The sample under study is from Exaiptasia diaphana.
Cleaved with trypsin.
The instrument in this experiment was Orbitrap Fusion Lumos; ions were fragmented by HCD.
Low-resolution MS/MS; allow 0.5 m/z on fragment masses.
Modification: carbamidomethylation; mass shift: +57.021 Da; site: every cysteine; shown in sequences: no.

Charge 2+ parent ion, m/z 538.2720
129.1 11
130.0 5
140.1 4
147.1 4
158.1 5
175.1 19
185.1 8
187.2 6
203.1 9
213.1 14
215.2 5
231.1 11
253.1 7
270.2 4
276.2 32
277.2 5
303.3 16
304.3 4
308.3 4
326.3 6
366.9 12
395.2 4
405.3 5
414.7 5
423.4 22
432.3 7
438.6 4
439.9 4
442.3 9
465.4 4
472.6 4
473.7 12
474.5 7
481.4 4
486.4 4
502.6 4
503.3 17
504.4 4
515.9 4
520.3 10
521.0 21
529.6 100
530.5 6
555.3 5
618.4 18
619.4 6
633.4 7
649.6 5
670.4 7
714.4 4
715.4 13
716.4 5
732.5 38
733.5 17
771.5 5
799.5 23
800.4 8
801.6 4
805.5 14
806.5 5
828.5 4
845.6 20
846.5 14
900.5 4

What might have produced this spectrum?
{"ETLNDAEKR": "secure, 99%"}

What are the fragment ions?
y1 175.1; y2 303.3; y3 432.3; y4 503.3; y5 618.4; y6 732.5; y6²⁺ 366.9; y7 845.6; y7²⁺ 423.4; y8²⁺ 473.7; b2 231.1; y1-NH3 158.1; y6-H2O 714.4; y6-NH3 715.4; y7-NH3 828.5; b2-H2O 213.1; b3-H2O 326.3; b5-H2O 555.3; a2 203.1; prec-H2O²⁺ 529.6; y4 iso1 504.4; y5 iso1 619.4; y6-NH3 iso1 716.4; y6 iso1 733.5

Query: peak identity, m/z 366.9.
m/z 366.9 is assigned as y6²⁺, that is, the last 6 residues (NDAEKR), charge 2+.

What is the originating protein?
Tropomyosin (A0A913Y901), residues 13 to 21.

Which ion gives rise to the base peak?
The signal at m/z 529.6 corresponds to prec-H2O²⁺, namely the whole peptide after loss of water.

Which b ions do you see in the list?
b2.